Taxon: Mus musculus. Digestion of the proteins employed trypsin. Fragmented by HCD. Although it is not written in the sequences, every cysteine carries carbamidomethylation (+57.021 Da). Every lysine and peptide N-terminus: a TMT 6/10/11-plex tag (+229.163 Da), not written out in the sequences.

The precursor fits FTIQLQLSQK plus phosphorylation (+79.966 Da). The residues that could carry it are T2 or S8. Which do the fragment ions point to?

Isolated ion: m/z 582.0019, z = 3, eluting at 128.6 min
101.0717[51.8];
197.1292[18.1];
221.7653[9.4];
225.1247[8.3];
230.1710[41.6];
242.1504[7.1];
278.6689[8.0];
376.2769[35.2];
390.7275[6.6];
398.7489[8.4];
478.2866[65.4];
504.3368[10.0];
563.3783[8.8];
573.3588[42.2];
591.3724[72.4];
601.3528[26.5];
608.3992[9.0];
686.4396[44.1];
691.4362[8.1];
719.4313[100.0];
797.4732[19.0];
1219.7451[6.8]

The modification is located at S8, i.e. FTIQLQLS(ph)QK. b2 at 478.2866 and b4 at 719.4313: consistent with S8, not with T2.

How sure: very high
Fragment annotation: 376.2769 y1 | 504.3368 y2 | 478.2866 b2 | 591.3724 b3 | 719.4313 b4 | 686.4396 y4-H3PO4 | 573.3588 b3-H2O | 563.3783 a3 | 691.4362 a4 | 242.1504 IQ internal | 101.0717 Q immonium | 230.1710 cleaved tag